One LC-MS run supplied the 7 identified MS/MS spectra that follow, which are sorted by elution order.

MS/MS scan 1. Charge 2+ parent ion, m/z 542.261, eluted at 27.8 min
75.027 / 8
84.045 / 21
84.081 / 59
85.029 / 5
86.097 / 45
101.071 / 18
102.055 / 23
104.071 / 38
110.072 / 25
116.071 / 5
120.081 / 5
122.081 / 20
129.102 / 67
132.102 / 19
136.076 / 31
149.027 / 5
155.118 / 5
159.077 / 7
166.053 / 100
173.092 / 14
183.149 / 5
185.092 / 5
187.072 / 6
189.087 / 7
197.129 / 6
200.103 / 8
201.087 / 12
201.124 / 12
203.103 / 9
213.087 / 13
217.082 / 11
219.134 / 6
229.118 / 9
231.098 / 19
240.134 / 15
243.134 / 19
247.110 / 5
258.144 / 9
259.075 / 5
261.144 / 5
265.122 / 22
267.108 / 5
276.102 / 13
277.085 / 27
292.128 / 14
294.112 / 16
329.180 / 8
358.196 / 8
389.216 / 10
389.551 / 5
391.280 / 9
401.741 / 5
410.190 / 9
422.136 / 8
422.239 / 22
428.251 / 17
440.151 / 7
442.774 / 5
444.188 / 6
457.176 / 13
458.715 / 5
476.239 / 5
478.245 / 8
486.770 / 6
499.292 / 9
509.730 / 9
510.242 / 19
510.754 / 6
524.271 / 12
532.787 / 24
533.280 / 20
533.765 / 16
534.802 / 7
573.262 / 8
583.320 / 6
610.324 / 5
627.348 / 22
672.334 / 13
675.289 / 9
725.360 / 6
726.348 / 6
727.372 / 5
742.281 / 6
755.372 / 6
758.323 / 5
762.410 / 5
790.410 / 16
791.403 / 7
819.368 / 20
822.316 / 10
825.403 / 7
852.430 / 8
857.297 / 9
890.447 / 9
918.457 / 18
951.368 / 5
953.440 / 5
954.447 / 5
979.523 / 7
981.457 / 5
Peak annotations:
immonium E-H2O: 84.045
immonium K-NH3: 84.081
immonium Q: 101.071
immonium E: 102.055
immonium Y: 136.076
y(1): 166.053
b(2)-H2O: 240.134
b(2): 258.144
y(2)-H2O: 276.102
y(2)-NH3: 277.085
y(2): 294.112
b(3): 329.180
b(4): 428.251
y(3)-NH3: 440.151
y(3): 457.176
b(5): 499.292
b(6)-NH3: 610.324
b(6): 627.348
a(7): 762.410
b(7): 790.410
b(8): 918.457
First choice: KEAVAQYQM(ox) - near certain

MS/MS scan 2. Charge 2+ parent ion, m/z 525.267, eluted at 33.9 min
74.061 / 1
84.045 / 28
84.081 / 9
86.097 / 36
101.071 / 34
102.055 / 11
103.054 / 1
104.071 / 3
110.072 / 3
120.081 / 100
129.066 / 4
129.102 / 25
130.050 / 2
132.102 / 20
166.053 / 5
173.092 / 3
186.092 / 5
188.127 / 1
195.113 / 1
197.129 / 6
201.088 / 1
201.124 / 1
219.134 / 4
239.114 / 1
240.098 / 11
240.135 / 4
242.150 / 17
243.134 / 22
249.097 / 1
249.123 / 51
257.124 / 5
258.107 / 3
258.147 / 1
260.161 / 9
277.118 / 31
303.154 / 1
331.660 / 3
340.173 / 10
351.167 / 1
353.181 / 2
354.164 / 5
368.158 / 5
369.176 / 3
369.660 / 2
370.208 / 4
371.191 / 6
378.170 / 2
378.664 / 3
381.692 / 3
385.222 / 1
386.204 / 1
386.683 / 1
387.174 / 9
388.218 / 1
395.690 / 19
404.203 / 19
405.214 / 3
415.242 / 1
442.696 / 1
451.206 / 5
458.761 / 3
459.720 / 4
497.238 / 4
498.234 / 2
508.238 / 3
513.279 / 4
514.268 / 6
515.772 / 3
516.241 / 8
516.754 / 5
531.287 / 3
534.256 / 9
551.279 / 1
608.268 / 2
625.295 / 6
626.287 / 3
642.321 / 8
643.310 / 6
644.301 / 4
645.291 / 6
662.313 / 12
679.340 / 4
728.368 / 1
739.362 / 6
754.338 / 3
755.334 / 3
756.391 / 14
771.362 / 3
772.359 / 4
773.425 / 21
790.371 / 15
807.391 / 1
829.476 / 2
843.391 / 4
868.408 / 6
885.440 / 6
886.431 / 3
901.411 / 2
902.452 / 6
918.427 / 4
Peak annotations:
immonium E-H2O: 84.045
immonium K-NH3: 84.081
immonium L/I: 86.097
immonium Q: 101.071
immonium E: 102.055
immonium F: 120.081
y(1): 132.102
internal-EQ-H2O: 240.098
internal-EK-H2O: 240.135
y(2)-H2O: 242.150
y(2)-NH3: 243.134
a(2): 249.123
internal-QQ: 257.124
internal-EQ: 258.107
internal-EK: 258.147
y(2): 260.161
b(2): 277.118
b(5)^2+: 331.660
y(3)-H2O: 370.208
y(3)-NH3: 371.191
internal-KEQ: 386.204
b(6)-H2O^2+: 386.683
b(6)-NH3^2+: 387.174
y(3): 388.218
b(6)^2+: 395.690
b(3): 405.214
b(7)-NH3^2+: 451.206
b(7)^2+: 459.720
b(4)-H2O: 516.241
precursor-NH3^2+: 516.754
b(4): 534.256
b(5)-H2O: 644.301
b(5)-NH3: 645.291
b(5): 662.313
y(6)-NH3: 756.391
b(6)-H2O: 772.359
y(6): 773.425
b(6): 790.371
y(7)-NH3: 885.440
b(7)-NH3: 901.411
y(7): 902.452
b(7): 918.427
First choice: FEKEQQQL - near certain

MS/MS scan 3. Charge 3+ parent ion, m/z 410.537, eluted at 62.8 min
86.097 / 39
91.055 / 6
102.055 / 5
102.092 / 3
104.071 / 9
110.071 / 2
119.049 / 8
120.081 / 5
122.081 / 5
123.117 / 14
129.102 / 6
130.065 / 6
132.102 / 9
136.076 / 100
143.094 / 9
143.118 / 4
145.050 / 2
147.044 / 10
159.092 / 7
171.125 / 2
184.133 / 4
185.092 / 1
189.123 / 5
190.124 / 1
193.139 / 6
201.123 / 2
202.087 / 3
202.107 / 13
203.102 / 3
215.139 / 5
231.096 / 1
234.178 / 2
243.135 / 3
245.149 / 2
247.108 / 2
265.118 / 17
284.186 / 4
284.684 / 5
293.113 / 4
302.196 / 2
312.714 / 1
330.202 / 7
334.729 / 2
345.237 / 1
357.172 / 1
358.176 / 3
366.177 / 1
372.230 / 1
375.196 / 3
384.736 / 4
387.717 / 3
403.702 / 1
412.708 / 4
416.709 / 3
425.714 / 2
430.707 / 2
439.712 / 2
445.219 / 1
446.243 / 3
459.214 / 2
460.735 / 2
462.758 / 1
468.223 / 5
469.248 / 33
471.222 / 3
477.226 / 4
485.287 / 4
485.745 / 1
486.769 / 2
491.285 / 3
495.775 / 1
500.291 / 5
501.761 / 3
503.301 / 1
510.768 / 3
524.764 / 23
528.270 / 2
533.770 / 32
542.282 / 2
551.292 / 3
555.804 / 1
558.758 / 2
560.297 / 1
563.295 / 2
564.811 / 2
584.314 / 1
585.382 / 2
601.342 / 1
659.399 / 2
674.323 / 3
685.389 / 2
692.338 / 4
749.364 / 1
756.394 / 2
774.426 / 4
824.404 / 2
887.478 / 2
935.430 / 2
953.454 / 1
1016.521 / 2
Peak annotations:
immonium L/I: 86.097
immonium E: 102.055
y(1): 132.102
immonium Y: 136.076
immonium W: 159.092
y(2): 189.123
a(2): 265.118
b(2): 293.113
y(5)^2+: 330.202
y(6)^2+: 387.717
y(7)-NH3^2+: 460.735
y(7)^2+: 469.248
y(4)-H2O: 485.287
y(4): 503.301
y(8)-H2O^2+: 524.764
y(8)^2+: 533.770
internal-YDRK: 563.295
y(5): 659.399
y(6): 774.426
First choice: YEYDRKWGI - near certain

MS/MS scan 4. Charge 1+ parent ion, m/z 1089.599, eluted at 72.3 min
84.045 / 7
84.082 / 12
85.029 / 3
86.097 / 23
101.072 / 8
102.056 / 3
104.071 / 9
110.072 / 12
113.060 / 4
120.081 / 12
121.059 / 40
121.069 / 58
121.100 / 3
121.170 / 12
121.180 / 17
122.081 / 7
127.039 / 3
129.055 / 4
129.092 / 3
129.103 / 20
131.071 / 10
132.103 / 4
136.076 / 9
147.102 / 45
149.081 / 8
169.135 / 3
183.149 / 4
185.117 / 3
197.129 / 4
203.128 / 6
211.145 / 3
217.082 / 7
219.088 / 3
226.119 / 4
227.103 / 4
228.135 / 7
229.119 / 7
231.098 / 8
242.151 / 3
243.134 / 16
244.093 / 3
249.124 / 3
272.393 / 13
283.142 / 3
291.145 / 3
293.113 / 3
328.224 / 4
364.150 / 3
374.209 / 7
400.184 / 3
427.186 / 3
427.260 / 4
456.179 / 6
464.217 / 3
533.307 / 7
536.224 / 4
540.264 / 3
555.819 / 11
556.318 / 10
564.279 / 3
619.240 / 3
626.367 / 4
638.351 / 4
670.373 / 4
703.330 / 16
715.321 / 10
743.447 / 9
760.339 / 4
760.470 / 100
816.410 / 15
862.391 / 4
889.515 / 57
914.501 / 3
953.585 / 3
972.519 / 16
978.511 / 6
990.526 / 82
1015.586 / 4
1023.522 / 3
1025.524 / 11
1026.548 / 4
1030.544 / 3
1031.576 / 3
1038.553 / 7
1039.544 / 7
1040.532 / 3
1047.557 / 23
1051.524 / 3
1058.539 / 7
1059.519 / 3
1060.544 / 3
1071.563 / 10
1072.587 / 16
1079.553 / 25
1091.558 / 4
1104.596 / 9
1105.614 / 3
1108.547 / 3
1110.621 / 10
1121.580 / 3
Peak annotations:
immonium E-H2O: 84.045
immonium L/I: 86.097
immonium E: 102.056
immonium Y: 136.076
internal-PIY: 374.209
b(4): 427.186
y(4)-NH3: 533.307
b(5): 540.264
b(6): 703.330
y(6)-NH3: 743.447
y(6): 760.470
b(7): 816.410
y(7): 889.515
b(8): 972.519
precursor-H2O: 1071.563
precursor-NH3: 1072.587
First choice: AEEPIYIRV - near certain

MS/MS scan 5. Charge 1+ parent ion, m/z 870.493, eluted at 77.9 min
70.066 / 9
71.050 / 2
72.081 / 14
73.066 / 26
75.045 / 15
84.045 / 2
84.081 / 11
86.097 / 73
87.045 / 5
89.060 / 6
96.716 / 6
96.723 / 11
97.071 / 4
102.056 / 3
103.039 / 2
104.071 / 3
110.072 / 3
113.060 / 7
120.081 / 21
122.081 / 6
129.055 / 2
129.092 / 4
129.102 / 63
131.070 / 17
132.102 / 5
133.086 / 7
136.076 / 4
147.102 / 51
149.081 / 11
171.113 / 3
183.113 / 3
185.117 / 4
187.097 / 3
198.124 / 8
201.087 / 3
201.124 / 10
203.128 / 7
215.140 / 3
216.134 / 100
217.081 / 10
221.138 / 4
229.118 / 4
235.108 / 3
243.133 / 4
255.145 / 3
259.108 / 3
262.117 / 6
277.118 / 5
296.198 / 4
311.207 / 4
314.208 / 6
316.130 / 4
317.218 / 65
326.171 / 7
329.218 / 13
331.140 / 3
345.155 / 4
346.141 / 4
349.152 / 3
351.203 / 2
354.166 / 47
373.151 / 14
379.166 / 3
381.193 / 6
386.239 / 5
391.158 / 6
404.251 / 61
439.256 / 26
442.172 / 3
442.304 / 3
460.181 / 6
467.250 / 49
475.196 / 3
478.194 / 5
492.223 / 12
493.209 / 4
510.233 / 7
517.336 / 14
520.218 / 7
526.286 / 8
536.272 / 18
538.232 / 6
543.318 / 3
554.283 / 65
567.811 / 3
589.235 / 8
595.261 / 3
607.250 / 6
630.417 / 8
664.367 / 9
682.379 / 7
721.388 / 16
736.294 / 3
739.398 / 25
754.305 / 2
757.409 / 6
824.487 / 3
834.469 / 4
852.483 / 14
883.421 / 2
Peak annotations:
a(1): 84.045
immonium K-NH3: 84.081
immonium L/I: 86.097
immonium E: 102.056
y(1): 132.102
y(2)-H2O: 171.113
internal-LS-H2O: 183.113
internal-SK-H2O: 198.124
internal-LS: 201.124
internal-EL-CO: 215.140
internal-SK: 216.134
internal-EL: 243.133
internal-LLS-H2O: 296.198
internal-LSK-H2O: 311.207
internal-LLS: 314.208
y(3): 317.218
a(3): 326.171
internal-LSK: 329.218
b(3): 354.166
y(4)-H2O: 386.239
y(4): 404.251
a(4): 439.256
internal-LLSK: 442.304
b(4): 467.250
y(5): 517.336
a(5): 526.286
b(5)-H2O: 536.272
b(5): 554.283
y(6): 630.417
b(6)-H2O: 664.367
b(6): 682.379
b(7)-H2O: 721.388
b(7): 739.398
precursor-H2O: 852.483
First choice: (pyro)-QELLSKGL - very likely; or (pyro)-QEIISKGL - long shot
These differ only by I and L, which have the same mass.

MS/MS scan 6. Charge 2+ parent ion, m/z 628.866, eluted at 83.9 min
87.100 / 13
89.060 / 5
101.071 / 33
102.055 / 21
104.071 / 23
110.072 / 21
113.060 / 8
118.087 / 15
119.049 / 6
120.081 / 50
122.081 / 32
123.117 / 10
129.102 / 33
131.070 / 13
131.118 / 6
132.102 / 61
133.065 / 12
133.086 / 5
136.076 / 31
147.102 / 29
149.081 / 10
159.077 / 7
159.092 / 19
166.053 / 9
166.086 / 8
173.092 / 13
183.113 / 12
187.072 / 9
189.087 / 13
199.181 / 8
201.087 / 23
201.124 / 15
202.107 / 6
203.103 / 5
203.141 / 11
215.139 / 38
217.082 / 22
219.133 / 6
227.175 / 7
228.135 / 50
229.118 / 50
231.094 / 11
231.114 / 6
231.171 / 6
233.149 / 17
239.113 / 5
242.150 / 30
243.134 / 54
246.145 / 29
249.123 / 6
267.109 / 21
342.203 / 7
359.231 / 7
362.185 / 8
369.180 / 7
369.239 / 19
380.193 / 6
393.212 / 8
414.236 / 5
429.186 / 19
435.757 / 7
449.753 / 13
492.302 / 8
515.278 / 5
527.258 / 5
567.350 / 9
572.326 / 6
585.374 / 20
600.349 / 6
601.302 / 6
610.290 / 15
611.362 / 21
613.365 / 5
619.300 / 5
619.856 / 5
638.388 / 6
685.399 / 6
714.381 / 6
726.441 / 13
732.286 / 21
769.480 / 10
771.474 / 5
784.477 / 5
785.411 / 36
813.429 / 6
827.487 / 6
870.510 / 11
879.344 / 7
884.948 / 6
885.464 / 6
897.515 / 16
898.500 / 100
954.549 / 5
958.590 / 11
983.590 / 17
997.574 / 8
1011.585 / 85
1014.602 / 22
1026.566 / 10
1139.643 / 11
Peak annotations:
immonium Q: 101.071
immonium E: 102.055
y(1): 118.087
a(2): 215.139
y(2)-H2O: 228.135
y(2)-NH3: 229.118
b(2): 243.134
y(2): 246.145
y(3)-NH3: 342.203
y(3): 359.231
b(7)^2+: 393.212
b(8)^2+: 449.753
y(10)^2+: 572.326
b(5): 601.302
precursor-H2O^2+: 619.856
b(6): 714.381
b(7): 785.411
a(8): 870.510
b(8): 898.500
a(9): 983.590
y(9)-NH3: 997.574
b(9): 1011.585
y(9): 1014.602
b(10): 1139.643
First choice: IESDRLALLQV - near certain

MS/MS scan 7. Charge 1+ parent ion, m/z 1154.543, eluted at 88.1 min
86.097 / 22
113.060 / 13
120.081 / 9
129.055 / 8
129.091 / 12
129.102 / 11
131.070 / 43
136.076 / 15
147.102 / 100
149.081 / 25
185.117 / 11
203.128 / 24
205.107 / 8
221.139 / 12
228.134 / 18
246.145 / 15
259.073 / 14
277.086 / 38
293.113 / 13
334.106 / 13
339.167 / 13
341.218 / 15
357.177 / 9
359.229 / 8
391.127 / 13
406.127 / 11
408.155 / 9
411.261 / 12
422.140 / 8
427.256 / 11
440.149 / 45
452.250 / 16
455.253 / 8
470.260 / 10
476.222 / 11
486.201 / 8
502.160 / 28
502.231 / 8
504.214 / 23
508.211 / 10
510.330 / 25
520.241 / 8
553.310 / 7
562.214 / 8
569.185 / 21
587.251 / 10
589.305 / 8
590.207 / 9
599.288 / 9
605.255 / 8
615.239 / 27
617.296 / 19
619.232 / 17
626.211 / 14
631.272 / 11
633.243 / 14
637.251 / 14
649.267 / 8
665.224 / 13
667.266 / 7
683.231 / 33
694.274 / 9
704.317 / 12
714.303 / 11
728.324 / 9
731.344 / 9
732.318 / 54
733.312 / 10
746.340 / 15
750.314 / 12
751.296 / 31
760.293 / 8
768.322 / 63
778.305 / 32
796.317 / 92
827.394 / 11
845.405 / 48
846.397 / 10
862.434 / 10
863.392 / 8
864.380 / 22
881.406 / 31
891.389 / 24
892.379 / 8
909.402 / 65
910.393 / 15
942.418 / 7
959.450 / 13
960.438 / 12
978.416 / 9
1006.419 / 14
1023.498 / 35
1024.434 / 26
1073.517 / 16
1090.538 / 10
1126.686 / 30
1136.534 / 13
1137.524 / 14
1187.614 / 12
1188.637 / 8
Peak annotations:
immonium L/I: 86.097
immonium Y: 136.076
y(2)-H2O: 228.134
y(2): 246.145
b(2): 293.113
internal-M(ox)EG: 334.106
y(3)-H2O: 341.218
internal-EGGL: 357.177
y(3): 359.229
internal-M(ox)EGG: 391.127
internal-EM(ox)E: 406.127
b(3): 440.149
b(5)-CH4SO: 562.214
b(4): 569.185
b(6)-CH4SO: 619.232
b(5): 626.211
b(6)-H2O: 665.224
b(6): 683.231
b(7)-CH4SO: 732.318
a(7): 768.322
b(7)-H2O: 778.305
b(7): 796.317
y(8)-NH3: 845.405
y(8): 862.434
a(8): 881.406
b(8)-H2O: 891.389
b(8): 909.402
b(9)-CH4SO: 959.450
b(9)-NH3: 1006.419
precursor-CH4SO: 1090.538
precursor-H2O: 1136.534
precursor-NH3: 1137.524
First choice: YEM(ox)EGGLLNL - near certain

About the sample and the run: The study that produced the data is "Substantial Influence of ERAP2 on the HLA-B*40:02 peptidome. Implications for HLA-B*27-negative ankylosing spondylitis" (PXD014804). Derived from Homo sapiens. Conditions of this sample: strain: HMy2.C1R transfected with HLA-B*40:02; material: B lymphoblastoid cells; extract: HLA class I-bound peptides (W6/32 immunoaffinity, acid elution). Proteolytic digestion was not part of the sample preparation. These are HCD spectra acquired on Q Exactive.